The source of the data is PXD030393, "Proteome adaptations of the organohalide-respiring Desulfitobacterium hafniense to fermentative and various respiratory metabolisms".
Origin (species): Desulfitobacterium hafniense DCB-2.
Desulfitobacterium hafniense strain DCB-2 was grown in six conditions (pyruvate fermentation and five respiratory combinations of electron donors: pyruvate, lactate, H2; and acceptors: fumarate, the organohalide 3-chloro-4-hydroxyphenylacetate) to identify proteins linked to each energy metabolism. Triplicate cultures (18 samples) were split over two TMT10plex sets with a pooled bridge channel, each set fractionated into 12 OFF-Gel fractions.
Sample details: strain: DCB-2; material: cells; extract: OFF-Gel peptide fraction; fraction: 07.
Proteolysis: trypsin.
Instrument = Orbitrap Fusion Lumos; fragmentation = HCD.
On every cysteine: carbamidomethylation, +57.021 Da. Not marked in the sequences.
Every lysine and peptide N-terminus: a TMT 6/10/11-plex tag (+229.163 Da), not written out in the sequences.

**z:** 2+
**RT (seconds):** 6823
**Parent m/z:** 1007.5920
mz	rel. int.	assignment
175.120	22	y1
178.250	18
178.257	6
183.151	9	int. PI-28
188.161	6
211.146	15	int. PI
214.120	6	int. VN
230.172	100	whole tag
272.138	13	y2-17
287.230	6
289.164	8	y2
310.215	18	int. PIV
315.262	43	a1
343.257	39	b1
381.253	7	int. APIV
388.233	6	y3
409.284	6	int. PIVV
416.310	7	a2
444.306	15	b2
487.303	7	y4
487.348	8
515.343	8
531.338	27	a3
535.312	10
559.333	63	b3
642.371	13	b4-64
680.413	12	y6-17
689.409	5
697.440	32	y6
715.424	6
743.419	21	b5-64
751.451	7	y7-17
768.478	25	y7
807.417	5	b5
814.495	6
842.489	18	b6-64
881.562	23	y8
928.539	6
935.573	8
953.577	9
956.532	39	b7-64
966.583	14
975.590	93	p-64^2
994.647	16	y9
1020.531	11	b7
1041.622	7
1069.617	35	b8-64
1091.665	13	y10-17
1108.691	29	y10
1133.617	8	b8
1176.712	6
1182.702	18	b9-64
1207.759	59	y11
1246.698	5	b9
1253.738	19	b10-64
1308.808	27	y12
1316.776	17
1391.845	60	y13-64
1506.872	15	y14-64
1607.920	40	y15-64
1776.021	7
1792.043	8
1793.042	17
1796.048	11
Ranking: {"ITDM[Oxidation]TVNLLAPIVVNR": "firm"}
PTMs: oxidation on M4 | Chemical formula: C86[13C]4H157N22[15N]O26S | Calculated mass: 2013.1495 Da | Error: +9.9 ppm | Intensity explained: 85% | Backbone bonds with an ion: 14 of 15 | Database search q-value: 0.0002 | From protein: Flagellar assembly factor FliW (fliW, B8FTV7) | Precursor neutral mass: 2013.169 Da | Residues whose order the peaks leave open: P11-I12